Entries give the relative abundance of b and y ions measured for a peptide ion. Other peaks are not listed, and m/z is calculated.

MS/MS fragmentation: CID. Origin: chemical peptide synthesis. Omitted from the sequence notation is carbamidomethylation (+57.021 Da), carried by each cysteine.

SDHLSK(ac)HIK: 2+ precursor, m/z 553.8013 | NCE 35
[260.197] 4 [y2]
[340.125] 13 [b3]
[397.256] 4 [y3]
[424.206] 7 [b7²⁺]
[453.209] 100 [b4]
[480.749] 11 [b8²⁺]
[510.285] 3 [y8²⁺]
[540.241] 2 [b5]
[567.361] 5 [y4]
[654.393] 34 [y5]
[710.347] 3 [b6]
[767.477] 21 [y6]
[847.406] 8 [b7]
[904.536] 1 [y7]
[960.490] 11 [b8]

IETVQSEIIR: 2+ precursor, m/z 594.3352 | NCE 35
[175.119] 3 [y1]
[243.134] 28 [b2]
[288.203] 11 [y2]
[344.182] 13 [b3]
[373.214] 3 [y6²⁺]
[401.287] 11 [y3]
[443.250] 8 [b4]
[473.272] 13 [y8²⁺]
[530.330] 13 [y4]
[537.793] 4 [y9²⁺]
[571.309] 10 [b5]
[617.362] 46 [y5]
[658.341] 3 [b6]
[745.420] 77 [y6]
[787.383] 4 [b7]
[844.489] 24 [y7]
[900.467] 6 [b8]
[945.536] 100 [y8]
[1013.551] 7 [b9]
[1074.579] 4 [y9]

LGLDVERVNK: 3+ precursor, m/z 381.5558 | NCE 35
[171.113] 5 [b2]
[372.722] 8 [y6²⁺]
[399.224] 2 [b4]
[430.235] 11 [y7²⁺]
[486.777] 42 [y8²⁺]
[515.288] 100 [y9²⁺]

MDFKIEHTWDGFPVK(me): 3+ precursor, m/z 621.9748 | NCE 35
[247.075] 24 [b2]
[260.197] 11 [y2]
[261.623] 3 [b4²⁺]
[318.165] 5 [b5²⁺]
[338.687] 8 [y6²⁺]
[357.250] 16 [y3]
[382.686] 3 [b6²⁺]
[394.143] 19 [b3]
[431.727] 8 [y7²⁺]
[451.215] 30 [b7²⁺]
[482.250] 19 [y8²⁺]
[501.739] 57 [b8²⁺]
[504.318] 19 [y4]
[522.238] 8 [b4]
[550.780] 22 [y9²⁺]
[561.340] 84 [y5]
[594.779] 76 [b9²⁺]
[635.322] 16 [b5]
[652.292] 46 [b10²⁺]
[671.843] 51 [y11²⁺]
[676.366] 84 [y6]
[680.803] 5 [b11²⁺]
[735.891] 19 [y12²⁺]
[754.337] 14 [b12²⁺]
[764.365] 14 [b6]
[802.864] 19 [b13²⁺]
[809.425] 100 [y13²⁺]
[852.398] 27 [b14²⁺]
[862.446] 65 [y7]
[866.938] 78 [y14²⁺]
[901.424] 38 [b7]
[963.493] 22 [y8]
[1002.471] 5 [b8]
[1100.552] 3 [y9]

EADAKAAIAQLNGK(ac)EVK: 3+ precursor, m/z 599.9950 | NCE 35
[201.087] 2 [b2]
[246.181] 9 [y2]
[301.679] 1 [y5²⁺]
[358.701] 8 [y6²⁺]
[375.224] 9 [y3]
[385.706] 2 [b8²⁺]
[415.243] 19 [y7²⁺]
[421.224] 4 [b9²⁺]
[479.272] 22 [y8²⁺]
[485.254] 16 [b10²⁺]
[515.246] 22 [b5]
[541.796] 33 [b11²⁺]
[545.329] 5 [y4]
[571.332] 7 [y10²⁺]
[586.283] 2 [b6]
[602.351] 2 [y5]
[627.328] 2 [b13²⁺]
[642.370] 2 [y12²⁺]
[657.320] 3 [b7]
[706.417] 2 [y13²⁺]
[712.381] 6 [b14²⁺]
[716.394] 100 [y6]
[741.936] 3 [y14²⁺]
[770.404] 12 [b8]
[776.902] 9 [b15²⁺]
[799.449] 16 [y15²⁺]
[826.436] 31 [b16²⁺]
[829.478] 37 [y7]
[834.968] 4 [y16²⁺]
[841.441] 7 [b9]
[957.536] 9 [y8]
[969.500] 10 [b10]
[1028.573] 3 [y9]
[1082.584] 1 [b11]

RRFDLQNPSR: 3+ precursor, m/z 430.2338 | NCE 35
[157.108] 3 [b2²⁺]
[175.119] 6 [y1]
[180.106] 2 [y3²⁺]
[230.643] 2 [b3²⁺]
[262.151] 3 [y2]
[288.156] 100 [b4²⁺]
[301.156] 1 [y5²⁺]
[313.210] 3 [b2]
[344.698] 4 [b5²⁺]
[357.698] 2 [y6²⁺]
[359.204] 14 [y3]
[408.727] 10 [b6²⁺]
[415.212] 6 [y7²⁺]
[465.749] 19 [b7²⁺]
[473.247] 11 [y4]
[514.275] 2 [b8²⁺]
[557.791] 23 [b9²⁺]
[566.797] 8 [y9²⁺]
[575.305] 2 [b4]
[601.305] 4 [y5]
[688.389] 1 [b5]
[714.389] 30 [y6]

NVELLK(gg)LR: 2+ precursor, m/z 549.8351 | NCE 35
[175.119] 16 [y1]
[214.119] 26 [b2]
[288.203] 45 [y2]
[343.161] 32 [b3]
[378.758] 5 [y5²⁺]
[443.279] 3 [y6²⁺]
[456.245] 31 [b4]
[462.779] 10 [b7²⁺]
[492.814] 57 [y7²⁺]
[530.341] 94 [y3]
[643.425] 62 [y4]
[756.509] 49 [y5]
[811.467] 17 [b6]
[885.552] 100 [y6]
[924.551] 19 [b7]
[984.620] 3 [y7]